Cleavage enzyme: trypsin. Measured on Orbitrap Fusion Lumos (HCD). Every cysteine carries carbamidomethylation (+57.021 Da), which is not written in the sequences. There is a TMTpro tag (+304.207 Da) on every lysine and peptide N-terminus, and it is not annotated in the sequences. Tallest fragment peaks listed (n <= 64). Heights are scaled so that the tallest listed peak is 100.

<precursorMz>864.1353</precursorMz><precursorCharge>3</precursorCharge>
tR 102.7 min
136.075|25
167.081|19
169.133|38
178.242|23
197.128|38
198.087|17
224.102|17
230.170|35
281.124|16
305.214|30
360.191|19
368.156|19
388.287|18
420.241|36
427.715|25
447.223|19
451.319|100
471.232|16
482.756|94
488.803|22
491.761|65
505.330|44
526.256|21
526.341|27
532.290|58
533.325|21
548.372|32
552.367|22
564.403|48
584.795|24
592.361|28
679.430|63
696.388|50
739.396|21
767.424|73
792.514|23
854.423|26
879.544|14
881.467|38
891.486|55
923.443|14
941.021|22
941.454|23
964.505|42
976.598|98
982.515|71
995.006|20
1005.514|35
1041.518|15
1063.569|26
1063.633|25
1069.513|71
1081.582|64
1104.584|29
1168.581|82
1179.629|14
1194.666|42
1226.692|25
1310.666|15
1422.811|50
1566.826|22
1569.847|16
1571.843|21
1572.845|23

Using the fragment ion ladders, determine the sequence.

Charge 3+ and m/z 864.1353 put the neutral mass of the precursor at 2589.384 Da.

Take water plus a proton (19.018) as the start and read the y series from the C-terminus:
y1 451.319: +432.301 = K(+304.21)
y2 564.403: +113.084 = L/I
y3 679.430: +115.027 = D
y4 792.514: +113.084 = L/I
y5 879.544: +87.030 = S
y6 976.598: +97.054 = P
y7 1063.633: +87.035 = S
y8 1226.692: +163.059 = Y
y10 1422.811: +196.119 = a gap (could be P + V, in either order)
From the last y ion to the whole peptide (MH+): 1167.58 = unidentified residues

The b-ion series, read from the N-terminus, with a start of 1.007 (one proton):
b2 505.330: +504.323 = a gap (could be L/I + S, or T + V, after taking off the terminal +304.21, in either order)
b3 592.361: +87.031 = S
b4 739.396: +147.035 = M(+15.99)
b5 854.423: +115.027 = D
b6 941.454: +87.031 = S
b7 1069.513: +128.059 = Q
b8 1168.581: +99.068 = V

So far the sequence reads [gap 504.323]SM(ox)DSQV[gap 196.119]YSPSLDLK, with masses in place of the unread parts. Each L may be isoleucine.

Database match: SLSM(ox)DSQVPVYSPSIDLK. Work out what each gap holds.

504.323: (tmtpro)-SL, 504.323 by calculation
196.119: PV, 196.121 by calculation
Its calculated mass is 2589.386 Da, and the precursor gives 2589.384.

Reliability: 0.99
Interpreted peaks: y1 +K = 451.319; y2 +L = 564.403; y3 +D = 679.430; y4 +I = 792.514; y5 +S = 879.544; y6 +P = 976.598; y6^2 = 488.803; y7 +S = 1063.633; y8 +Y = 1226.692; y10 +PV = 1422.811; b2 +SL = 505.330; b3 +S = 592.361; b4 +M(ox) = 739.396; b5 +D = 854.423; b6 +S = 941.454; b7 +Q = 1069.513; b8 +V = 1168.581; b6-H2O = 923.443; b7-CH4SO = 1005.514; b8-CH4SO = 1104.584; a7 = 1041.518; int PVY = 360.191; int PVYS = 447.223; Y immonium = 136.075; intact tag = 305.214